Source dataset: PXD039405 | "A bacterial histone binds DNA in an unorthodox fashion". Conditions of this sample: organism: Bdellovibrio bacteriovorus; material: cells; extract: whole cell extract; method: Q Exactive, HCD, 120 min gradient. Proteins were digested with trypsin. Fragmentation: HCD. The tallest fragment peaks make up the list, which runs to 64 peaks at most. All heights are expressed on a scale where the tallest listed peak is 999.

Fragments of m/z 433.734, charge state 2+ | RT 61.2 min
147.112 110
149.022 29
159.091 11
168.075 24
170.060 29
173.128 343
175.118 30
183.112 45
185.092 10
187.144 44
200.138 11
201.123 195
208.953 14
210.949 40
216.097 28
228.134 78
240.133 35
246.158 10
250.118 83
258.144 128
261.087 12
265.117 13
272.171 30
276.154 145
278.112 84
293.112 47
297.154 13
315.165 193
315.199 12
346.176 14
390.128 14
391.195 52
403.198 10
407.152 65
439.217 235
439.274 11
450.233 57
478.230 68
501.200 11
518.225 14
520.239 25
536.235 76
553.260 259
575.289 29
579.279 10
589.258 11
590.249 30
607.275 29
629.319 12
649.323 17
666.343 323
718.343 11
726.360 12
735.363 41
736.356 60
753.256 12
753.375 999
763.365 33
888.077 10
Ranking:
- ISLNYEK, 0.99
Elemental formula: C39H63N9O13 | Intensity explained: 84% | Bonds covered: 6 of 6 | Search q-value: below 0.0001 | Residues whose order the peaks leave open: none
Fragment matches:
147.11	y1
173.13	a2
183.11	b2-18
200.14	int. LN-28
201.12	b2
228.13	int. LN
250.12	int. NY-28
258.14	y2-18
265.12	int. YE-28
276.15	y2
278.11	int. NY
293.11	int. YE
297.15	int. SLN-18
315.17	int. SLN
391.20	int. LNY
407.15	int. NYE
439.22	y3
478.23	int. SLNY
520.24	int. LNYE
536.24	y4-17
553.26	y4
649.32	y5-17
666.34	y5
735.36	y6-18
736.36	y6-17
753.38	y6